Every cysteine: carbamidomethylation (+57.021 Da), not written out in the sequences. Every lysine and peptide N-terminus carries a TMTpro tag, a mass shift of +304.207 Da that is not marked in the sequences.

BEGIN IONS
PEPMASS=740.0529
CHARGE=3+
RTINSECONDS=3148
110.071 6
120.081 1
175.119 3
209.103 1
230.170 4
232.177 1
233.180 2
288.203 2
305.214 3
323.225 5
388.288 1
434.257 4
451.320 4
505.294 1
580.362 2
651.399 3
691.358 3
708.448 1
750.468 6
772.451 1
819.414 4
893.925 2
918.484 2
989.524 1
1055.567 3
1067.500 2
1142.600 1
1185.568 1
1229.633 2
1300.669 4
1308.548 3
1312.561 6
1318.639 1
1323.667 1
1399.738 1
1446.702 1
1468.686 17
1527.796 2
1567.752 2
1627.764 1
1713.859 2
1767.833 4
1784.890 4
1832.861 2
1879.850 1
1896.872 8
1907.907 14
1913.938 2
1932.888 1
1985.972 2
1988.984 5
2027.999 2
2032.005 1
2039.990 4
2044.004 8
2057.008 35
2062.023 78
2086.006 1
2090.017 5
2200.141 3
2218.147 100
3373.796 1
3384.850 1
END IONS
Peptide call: EAGEQVASSPADVAEK, carrying a sodium ion in place of a proton (+21.982 Da) at an undetermined site - good, 90%
Protein match: 3-hydroxyisobutyrate dehydrogenase, mitochondrial (Hibadh, P29266)
Protein's organism: Rattus norvegicus
Observed mass: 2217.137 Da
Fragment matches: {"intact tag": 305.214, "b1+": 434.257, "y1+": 451.320, "b2+": 505.294, "y2+": 580.362, "y3+": 651.399, "b4+": 691.358, "y4+": 750.468, "b5+": 819.414, "b6+": 918.484, "b7+": 989.524, "y7+": 1055.567, "y8+": 1142.600, "y9+": 1229.633, "y10+": 1300.669, "y11+": 1399.738, "b12+": 1468.686, "y12+": 1527.796, "b13+": 1567.752, "y14+": 1713.859, "b15+": 1767.833, "y15+": 1784.890, "p+": 2218.147}

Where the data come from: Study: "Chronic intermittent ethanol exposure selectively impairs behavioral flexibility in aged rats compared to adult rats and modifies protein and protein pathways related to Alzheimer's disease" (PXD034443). Species: Rattus norvegicus. Conditions of this sample: material: hippocampus; time: young adult (8 weeks old at start); tmt mix: ethanol gavage and water gavage rats; fraction: 10. The sample was digested using trypsin. What were the spectra measured on? Q Exactive HF.